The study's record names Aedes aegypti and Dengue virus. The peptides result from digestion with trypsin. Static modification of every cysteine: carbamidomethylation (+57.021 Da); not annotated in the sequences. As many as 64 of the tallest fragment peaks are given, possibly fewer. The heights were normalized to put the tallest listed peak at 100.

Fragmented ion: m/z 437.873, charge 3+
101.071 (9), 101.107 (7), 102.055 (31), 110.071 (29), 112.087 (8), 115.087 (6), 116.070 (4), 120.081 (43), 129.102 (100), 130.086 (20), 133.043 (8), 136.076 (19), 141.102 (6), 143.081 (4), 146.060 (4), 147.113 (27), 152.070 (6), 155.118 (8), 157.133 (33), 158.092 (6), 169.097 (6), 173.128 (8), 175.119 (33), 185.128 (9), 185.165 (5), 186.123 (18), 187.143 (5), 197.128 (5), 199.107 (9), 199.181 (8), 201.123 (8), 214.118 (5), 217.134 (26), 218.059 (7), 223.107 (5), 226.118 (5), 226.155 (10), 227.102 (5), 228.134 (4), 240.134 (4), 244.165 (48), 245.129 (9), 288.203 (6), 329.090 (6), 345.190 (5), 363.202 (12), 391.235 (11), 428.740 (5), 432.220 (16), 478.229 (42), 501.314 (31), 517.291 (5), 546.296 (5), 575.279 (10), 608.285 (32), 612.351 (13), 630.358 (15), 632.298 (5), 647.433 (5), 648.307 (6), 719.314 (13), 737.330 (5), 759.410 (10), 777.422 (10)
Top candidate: KYADPEGCFPK, almost certain
Formula: C59H86N14O18S
Calculated monoisotopic mass: 1310.5965 Da
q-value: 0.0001
Residues the ladder does not order: K1-A3, G7-C8
Ion assignments:
101.107: a1
102.055: E immonium
120.081: F immonium
129.102: y1-H2O
130.086: y1-NH3
133.043: C(cam) immonium
136.076: Y immonium
147.113: y1
226.155: y2-H2O
244.165: y2
345.190: b3-H2O
363.202: b3
391.235: y3
478.229: b4
575.279: b5
608.285: y5
719.314: y6-H2O
737.330: y6